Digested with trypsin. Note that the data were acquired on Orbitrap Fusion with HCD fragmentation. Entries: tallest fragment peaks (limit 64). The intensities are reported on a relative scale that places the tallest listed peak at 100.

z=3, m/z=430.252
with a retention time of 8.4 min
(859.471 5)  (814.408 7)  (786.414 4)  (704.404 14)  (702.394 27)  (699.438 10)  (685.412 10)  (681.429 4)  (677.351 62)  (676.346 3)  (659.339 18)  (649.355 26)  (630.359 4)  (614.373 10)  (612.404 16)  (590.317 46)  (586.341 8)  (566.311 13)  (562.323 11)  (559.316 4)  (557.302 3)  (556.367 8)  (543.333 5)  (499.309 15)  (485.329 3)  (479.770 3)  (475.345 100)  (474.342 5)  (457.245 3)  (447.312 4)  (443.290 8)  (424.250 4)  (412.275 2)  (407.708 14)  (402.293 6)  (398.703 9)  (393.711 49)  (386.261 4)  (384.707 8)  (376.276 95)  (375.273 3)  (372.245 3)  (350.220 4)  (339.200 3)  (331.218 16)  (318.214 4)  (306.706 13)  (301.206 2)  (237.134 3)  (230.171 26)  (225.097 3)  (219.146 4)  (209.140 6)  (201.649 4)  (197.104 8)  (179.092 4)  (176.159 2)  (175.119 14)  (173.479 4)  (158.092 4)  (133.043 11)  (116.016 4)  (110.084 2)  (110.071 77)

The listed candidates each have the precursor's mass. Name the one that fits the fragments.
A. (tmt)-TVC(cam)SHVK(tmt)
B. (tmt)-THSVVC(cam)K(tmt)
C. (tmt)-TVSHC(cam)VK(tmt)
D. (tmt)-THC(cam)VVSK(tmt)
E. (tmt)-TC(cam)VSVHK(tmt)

Best fit: A

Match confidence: 99%
Fragment ions:
110.071 imm(H)
133.043 imm(C(cam))
197.104 int SH-CO
209.140 int HV-CO
225.097 int SH
230.171 cleaved tag
237.134 int HV
306.706 y3++
331.218 b1+
350.220 y4++
376.276 y1+
398.703 b5-H2O++
402.293 a2+
407.708 b5++
412.275 b2-H2O+
424.250 precursor-H2O+++
457.245 b6++
475.345 y2+
479.770 y6++
562.323 a3+
590.317 b3+
612.404 y3+
649.355 a4+
659.339 b4-H2O+
677.351 b4+
681.429 y4-H2O+
699.438 y4+
786.414 a5+
814.408 b5+
859.471 y5+